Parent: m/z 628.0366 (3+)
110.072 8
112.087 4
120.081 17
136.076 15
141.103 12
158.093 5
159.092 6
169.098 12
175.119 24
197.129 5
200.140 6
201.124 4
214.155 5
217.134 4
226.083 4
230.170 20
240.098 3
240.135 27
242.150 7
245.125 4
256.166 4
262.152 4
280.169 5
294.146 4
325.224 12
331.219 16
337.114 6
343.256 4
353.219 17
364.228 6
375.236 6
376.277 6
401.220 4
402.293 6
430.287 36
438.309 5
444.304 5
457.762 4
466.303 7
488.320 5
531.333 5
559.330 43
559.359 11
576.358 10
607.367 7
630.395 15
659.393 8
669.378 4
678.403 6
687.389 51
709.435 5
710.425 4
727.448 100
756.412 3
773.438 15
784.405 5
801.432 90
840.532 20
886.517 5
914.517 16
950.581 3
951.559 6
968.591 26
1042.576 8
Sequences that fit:
1) (+229.16)-TVEQNIQLPAALLSR (prob. 99%)
PTMs: a TMT 6/10/11-plex tag on the N-terminus
Elemental formula: C80[13C]4H145N22[15N]O25
Share of listed intensity explained: 82%
Backbone bonds with an ion: 14 of 14
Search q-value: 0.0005
From protein: DNA replication licensing factor Mcm7 (Mcm7, Q9XYU0)
Location: 500-514
Peak annotations: y(1) 175.119, y(2) 262.152, y(3) 375.236, y(4) 488.320, y(5) 559.359, y(6) 630.395, y(7) 727.448, y(7)^2 364.228, y(8) 840.532, y(9) 968.591, b(1) 331.219, b(2) 430.287, b(3) 559.330, b(4) 687.389, b(5) 801.432, b(6) 914.517, b(7) 1042.576, y(1)-NH3 158.093, y(2)-NH3 245.125, y(7)-H2O 709.435, y(7)-NH3 710.425, y(9)-H2O 950.581, y(9)-NH3 951.559, b(4)-H2O 669.378, b(5)-NH3 784.405, a(2) 402.293, a(3) 531.333, a(4) 659.393, a(5) 773.438, a(6) 886.517, internal PA-CO 141.103, internal PA 169.098, internal LS 201.124, internal IQ-CO 214.155, internal PAA 240.135, internal IQ 242.150, internal AAL 256.166, internal LPAA 353.219, internal PAALL 466.303, imm. R-NH3 112.087, tag ion 230.170

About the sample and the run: The sample was sourced from Drosophila melanogaster. Recorded for this sample: extract: iPOND streptavidin pull-down of EdU-labelled nascent chromatin; multiplexed conditions: EdU pulse and thymidine chase replicates. Digest: trypsin. How were the ions fragmented? By HCD.